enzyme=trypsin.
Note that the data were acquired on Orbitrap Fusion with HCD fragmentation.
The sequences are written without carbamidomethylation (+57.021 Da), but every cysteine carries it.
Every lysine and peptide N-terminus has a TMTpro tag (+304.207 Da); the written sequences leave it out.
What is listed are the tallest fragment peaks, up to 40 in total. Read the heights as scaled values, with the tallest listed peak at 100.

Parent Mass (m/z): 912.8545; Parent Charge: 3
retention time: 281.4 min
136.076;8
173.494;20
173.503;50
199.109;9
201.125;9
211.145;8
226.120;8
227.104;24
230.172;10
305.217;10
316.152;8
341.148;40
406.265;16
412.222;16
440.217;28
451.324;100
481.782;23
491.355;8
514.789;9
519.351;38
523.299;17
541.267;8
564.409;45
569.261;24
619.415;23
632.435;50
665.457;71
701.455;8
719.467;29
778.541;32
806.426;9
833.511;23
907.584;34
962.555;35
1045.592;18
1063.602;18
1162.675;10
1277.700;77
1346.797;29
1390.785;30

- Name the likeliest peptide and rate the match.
  TILSNQ(deam)TVDIPENVEITLK 98%

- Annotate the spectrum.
  y1	451.324
y2	564.409
y3	665.457
y4	778.541
y5	907.584
y9	1346.797
b1	406.265
b2	519.351
b3	632.435
b4	719.467
b5	833.511
b6	962.555
b7	1063.602
b8	1162.675
b9	1277.700
b10	1390.785
b4-H2O	701.455
b7-H2O	1045.592
a2	491.355
int(PE-CO)	199.109
int(LS)	201.125
int(IP)	211.145
int(PE)	227.104
int(TVD)	316.152
int(PEN)	341.148
int(PENV)	440.217
int(PENVE)	569.261
whole tag	305.217

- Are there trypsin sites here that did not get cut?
  Missed sites: 0.

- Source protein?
  Large ribosomal subunit protein uL6 (Rpl9, P51410), residues 3 to 21 (shared; other genes: 1).

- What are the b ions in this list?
  b1, b2, b3, b4, b5, b6, b7, b8, b9 and b10.

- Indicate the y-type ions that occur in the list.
  y1, y2, y3, y4, y5 and y9.